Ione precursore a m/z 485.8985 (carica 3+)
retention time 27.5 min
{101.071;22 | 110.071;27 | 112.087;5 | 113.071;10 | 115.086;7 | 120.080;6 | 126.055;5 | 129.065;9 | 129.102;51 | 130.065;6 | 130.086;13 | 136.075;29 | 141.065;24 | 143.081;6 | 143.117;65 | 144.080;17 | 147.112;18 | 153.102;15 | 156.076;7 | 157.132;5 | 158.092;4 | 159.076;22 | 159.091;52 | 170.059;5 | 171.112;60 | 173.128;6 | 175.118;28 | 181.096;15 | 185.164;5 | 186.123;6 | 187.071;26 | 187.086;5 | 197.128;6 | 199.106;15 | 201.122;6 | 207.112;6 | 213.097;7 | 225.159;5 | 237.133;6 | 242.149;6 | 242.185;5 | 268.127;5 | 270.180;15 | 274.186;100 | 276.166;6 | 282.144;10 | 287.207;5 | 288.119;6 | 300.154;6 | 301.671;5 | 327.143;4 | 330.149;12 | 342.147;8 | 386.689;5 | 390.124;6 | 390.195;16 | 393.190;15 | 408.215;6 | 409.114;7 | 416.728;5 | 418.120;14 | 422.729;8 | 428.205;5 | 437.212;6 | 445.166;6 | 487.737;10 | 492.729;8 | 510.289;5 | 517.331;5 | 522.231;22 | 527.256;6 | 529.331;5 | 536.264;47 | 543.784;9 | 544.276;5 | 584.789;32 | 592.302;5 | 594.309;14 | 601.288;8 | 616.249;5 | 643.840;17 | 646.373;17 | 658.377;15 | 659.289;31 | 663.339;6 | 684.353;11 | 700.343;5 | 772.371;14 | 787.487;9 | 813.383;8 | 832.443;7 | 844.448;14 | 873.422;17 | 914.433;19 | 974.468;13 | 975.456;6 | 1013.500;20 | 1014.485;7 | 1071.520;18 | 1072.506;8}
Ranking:
1) ADTPPTTLHESMR (prob. 99%)
Matched intensity: 30%
Bonds covered: 10 of 12
Organism: Nitrospira moscoviensis
Order not shown by the fragments: A1-D2, S11-M12
Fragment annotation:
110.071 → H immonium
112.087 → R-NH3 immonium
158.092 → y1-NH3
159.076 → a2
175.118 → y1
187.071 → b2
282.144 → PTT-H2O internal
288.119 → b3
300.154 → PTT internal
330.149 → y5++
386.689 → y6++
390.195 → y10+++
393.190 → y3
428.205 → y7-H2O++
437.212 → y7++
487.737 → y8++
510.289 → PPTTL internal
522.231 → y4
527.256 → y9-H2O++
536.264 → y9++
584.789 → y10++
659.289 → y5
772.371 → y6
873.422 → y7
974.468 → y8
1071.520 → y9

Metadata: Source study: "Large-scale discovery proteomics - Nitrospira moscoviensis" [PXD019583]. Taxon: Nitrospira moscoviensis. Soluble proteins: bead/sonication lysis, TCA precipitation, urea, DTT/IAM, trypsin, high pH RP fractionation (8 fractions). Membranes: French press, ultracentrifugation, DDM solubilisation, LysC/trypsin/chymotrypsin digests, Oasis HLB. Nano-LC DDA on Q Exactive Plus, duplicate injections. The digesting enzyme was trypsin.